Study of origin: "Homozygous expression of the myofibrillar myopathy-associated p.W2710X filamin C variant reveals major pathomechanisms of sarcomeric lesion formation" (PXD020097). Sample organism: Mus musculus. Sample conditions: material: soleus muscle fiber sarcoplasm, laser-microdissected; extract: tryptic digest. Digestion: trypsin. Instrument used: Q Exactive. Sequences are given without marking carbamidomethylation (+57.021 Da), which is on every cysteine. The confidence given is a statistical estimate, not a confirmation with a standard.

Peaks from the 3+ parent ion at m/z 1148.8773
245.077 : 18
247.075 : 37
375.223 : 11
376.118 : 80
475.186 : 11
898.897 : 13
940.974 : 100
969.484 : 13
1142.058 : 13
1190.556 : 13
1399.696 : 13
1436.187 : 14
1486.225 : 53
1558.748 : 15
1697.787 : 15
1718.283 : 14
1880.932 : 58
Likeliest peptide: MDEVTADSVTLSWEPPKYDGGSSINNYIVEK (0.90)
Elemental formula: C151H230N36O54S; Calculated mass: 3443.6079 Da; Precursor mass error: +0.6 ppm; Intensity explained: 73%; Backbone bonds with an ion: 8 of 30; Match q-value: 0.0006; Source protein: Titin (Ttn, A2ASS6); Protein positions: 24039-24069; Organism: Mus musculus; Order not fixed by the main ion series: M1-D2, T5-A6, D7-L11, S12-E14, P15-K17, Y18-I28, V29-K31
Ions assigned:
internal DE 245.077
b2 247.075
y3 375.223
b3 376.118
b4 475.186
y17 2+ 940.974
y20 2+ 1142.058
y25 2+ 1399.696
y14 1558.748
y17 1880.932